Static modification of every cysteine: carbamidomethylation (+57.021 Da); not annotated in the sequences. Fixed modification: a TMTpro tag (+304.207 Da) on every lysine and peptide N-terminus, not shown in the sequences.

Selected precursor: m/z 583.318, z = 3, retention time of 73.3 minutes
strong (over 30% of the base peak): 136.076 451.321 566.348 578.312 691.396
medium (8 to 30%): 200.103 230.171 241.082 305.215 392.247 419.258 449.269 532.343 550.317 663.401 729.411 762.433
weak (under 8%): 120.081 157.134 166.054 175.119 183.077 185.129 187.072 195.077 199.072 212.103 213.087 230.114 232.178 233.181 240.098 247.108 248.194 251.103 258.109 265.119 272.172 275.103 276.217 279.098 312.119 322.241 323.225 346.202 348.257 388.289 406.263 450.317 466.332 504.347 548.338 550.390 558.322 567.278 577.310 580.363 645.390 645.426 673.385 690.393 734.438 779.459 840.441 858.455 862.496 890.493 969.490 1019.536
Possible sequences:
  SGELAQEYDK (confidence 0.99)
Mods: only the fixed ones
Explained intensity: 77%
Bond coverage: 9 of 9
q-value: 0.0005
Residues whose order the peaks leave open: none
Peak assignments: {"imm. Y": 136.076, "int. LA-CO": 157.134, "int. LA": 185.129, "int. GE": 187.072, "int. AQ": 200.103, "int. QE-CO": 230.114, "int. QE-H2O": 240.098, "int. YD-CO": 251.103, "int. QE": 258.109, "int. YD": 279.098, "intact tag": 305.215, "b1": 392.247, "b2": 449.269, "y1": 451.321, "y2-H2O": 548.338, "a3": 550.317, "y2": 566.348, "precursor-H2O(3+)": 577.310, "b3": 578.312, "a4": 663.401, "b4-H2O": 673.385, "b4": 691.396, "y3": 729.411, "a5": 734.438, "b5": 762.433, "y4-H2O": 840.441, "y4": 858.455, "a6": 862.496, "b6": 890.493, "y5-NH3": 969.490, "b7": 1019.536}

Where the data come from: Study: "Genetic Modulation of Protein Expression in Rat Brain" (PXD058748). The sample was prepared from Rattus norvegicus. Conditions of this sample: material: whole brain. The digesting enzyme was trypsin. The spectra come from Orbitrap Fusion, and fragmentation was by HCD.